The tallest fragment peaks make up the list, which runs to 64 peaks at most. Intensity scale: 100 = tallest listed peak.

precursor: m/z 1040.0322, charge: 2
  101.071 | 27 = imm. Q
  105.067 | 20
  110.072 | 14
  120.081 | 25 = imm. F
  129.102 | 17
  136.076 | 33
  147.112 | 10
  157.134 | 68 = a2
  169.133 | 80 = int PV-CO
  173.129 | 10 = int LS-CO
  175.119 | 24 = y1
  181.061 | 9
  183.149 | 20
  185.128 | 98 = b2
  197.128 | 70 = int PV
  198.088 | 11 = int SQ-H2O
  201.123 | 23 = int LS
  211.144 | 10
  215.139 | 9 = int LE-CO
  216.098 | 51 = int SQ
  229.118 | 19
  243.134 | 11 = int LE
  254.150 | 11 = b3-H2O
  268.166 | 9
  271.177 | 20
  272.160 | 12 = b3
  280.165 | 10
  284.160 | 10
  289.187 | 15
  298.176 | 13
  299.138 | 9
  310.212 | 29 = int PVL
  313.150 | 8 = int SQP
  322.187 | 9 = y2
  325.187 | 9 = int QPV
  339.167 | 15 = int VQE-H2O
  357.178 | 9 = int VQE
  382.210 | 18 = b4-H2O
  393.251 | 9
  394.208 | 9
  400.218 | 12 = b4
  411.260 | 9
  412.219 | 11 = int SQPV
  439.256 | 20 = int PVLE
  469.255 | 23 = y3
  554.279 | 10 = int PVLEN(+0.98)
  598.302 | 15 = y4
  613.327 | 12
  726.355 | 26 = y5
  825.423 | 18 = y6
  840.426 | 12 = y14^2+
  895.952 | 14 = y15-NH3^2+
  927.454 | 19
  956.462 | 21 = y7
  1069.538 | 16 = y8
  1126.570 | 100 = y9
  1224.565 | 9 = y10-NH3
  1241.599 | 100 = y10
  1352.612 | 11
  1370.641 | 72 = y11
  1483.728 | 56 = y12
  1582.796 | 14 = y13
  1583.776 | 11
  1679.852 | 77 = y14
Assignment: ALSQPVLEN(+0.98)GLMVQEFFR, confident, 99%
Mods: deamidation on N9 | Calculated monoisotopic mass: 2078.0507 Da | Intensity explained: 80% | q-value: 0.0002 | Protein: RNA-binding protein 4F (Rnp4F, Q9W4D2) | Location: 584-601 | Taxon: Drosophila melanogaster | Observed mass: 2078.050 Da | Stretches of unproven order: A1-L2

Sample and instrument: Source species: Drosophila melanogaster. Digest: trypsin. Peptides were fragmented with HCD and the spectra were recorded on Q Exactive.